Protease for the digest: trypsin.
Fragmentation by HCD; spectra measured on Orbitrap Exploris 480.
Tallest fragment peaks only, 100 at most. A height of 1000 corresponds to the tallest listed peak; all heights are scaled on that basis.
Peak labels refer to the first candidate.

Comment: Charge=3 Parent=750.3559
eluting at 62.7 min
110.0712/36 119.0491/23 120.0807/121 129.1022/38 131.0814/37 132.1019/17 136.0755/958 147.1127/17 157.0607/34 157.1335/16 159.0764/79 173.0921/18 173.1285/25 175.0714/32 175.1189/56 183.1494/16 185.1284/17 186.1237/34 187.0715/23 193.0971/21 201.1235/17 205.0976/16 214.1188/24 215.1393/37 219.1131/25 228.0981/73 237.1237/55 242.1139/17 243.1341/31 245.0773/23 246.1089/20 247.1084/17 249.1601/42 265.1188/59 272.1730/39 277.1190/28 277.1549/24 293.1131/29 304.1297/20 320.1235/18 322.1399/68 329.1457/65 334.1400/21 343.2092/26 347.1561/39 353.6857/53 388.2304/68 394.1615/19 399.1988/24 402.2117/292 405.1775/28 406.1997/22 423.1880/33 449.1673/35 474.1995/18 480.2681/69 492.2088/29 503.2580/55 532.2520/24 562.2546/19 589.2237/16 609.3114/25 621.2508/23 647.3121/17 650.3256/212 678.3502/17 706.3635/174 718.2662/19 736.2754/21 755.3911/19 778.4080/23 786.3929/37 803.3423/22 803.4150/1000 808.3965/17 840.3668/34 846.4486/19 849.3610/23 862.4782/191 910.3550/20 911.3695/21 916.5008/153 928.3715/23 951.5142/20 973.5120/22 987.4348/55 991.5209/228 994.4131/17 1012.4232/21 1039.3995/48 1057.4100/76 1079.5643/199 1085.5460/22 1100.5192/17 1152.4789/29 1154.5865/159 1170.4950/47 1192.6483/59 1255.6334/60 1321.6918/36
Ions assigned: 175.12 y1+ +R, 272.17 y2+ +P, 343.21 y3+ +A, 480.27 y4+ +H, 609.31 y5+ +E, 706.36 y6+ +P, 353.69 y6++, 803.42 y7+ +P, 402.21 y7++, 916.50 y8+ +L, 1079.56 y9+ +Y, 1192.65 y10+ +I, 1321.69 y11+ +E, 159.08 b2+ +TG, 322.14 b3+ +Y, 423.19 b4+ +T, 928.37 b9+, 1057.41 b10+ +E, 1170.50 b11+ +I, 786.39 y7-NH3+, 304.13 b3-H2O+, 405.18 b4-H2O+, 910.36 b9-H2O+, 1039.40 b10-H2O+, 1152.48 b11-H2O+, 131.08 a2+, 187.07 int. GE, 205.10 int. GF, 215.14 int. EI-CO, 237.12 int. YT-CO, 243.13 int. EI, 245.08 int. ED, 247.11 int. YT-H2O, 249.16 int. IY-CO, 265.12 int. YT, 277.12 int. FE, 277.15 int. IY, 320.12 int. DGF, 334.14 int. GFE, 406.20 int. EIY, 449.17 int. EDGF, 532.25 int. PPEHA, 110.07 Imm-H, 120.08 Imm-F, 136.08 Imm-Y
Peptide: TGYTGEDGFEIYLPPEHAPR
Chance of being right: 99%
Calculated monoisotopic mass: 2248.0437 Da | Matched intensity: 67% | Cleavages seen: 14 of 19 | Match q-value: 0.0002 | Neutral mass: 2248.046 Da | Order taken from the database: T1-G2, G5-F9
Likely co-fragmented peptide: SSATYELVFDNVR, charge 2, m/z 750.87; its peaks: 175.07 b2+, 246.11 b3+, 347.16 b4+, 388.23 y3+, 503.26 y4+, 650.33 y5+, 862.48 y7+, 991.52 y8+, 1154.59 y9+, 1255.63 y10+